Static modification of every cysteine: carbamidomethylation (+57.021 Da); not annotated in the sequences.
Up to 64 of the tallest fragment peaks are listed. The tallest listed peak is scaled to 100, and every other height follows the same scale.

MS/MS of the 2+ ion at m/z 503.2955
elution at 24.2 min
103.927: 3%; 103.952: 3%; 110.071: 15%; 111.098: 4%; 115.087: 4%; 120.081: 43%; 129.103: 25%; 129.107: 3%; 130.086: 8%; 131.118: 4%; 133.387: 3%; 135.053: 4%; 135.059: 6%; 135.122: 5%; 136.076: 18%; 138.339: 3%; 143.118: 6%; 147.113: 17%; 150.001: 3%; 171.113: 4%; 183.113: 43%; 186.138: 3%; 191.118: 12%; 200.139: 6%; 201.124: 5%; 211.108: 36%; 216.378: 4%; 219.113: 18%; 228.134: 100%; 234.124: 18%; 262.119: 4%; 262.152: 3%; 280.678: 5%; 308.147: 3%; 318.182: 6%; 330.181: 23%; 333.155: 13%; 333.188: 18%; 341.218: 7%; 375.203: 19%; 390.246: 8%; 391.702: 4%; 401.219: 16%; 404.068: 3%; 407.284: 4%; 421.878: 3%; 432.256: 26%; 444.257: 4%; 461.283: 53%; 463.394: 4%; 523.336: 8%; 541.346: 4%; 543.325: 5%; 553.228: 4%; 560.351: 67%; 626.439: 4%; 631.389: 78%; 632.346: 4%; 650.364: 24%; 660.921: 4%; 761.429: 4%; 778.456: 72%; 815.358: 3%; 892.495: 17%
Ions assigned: 147.113: y1, 390.246: y3, 461.283: y4, 560.351: y5, 280.678: y5^2+, 631.389: y6, 778.456: y7, 892.495: y8, 228.134: b2, 375.203: b3, 129.103: y1-H2O, 130.086: y1-NH3, 444.257: y4-NH3, 543.325: y5-NH3, 761.429: y7-NH3, 211.108: b2-NH3, 200.139: a2, 143.118: internal-AV-CO, 171.113: internal-AV, 191.118: internal-FA-CO, 219.113: internal-FA, 234.124: internal-NF-CO, 262.119: internal-NF, 318.182: internal-FAV, 333.155: internal-NFA, 120.081: imm. F
Potential peptides:
#1 LNFAVASRK | 99%
Mass error: -0.3 ppm
Backbone bonds with an ion: 7 of 8
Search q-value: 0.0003
Organism: Mus musculus

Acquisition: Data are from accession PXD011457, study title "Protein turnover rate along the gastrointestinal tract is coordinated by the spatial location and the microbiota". The sample analysed here came from Mus musculus. The sample: treatment: germ-free. The protease used was trypsin. Spectra were acquired by HCD fragmentation.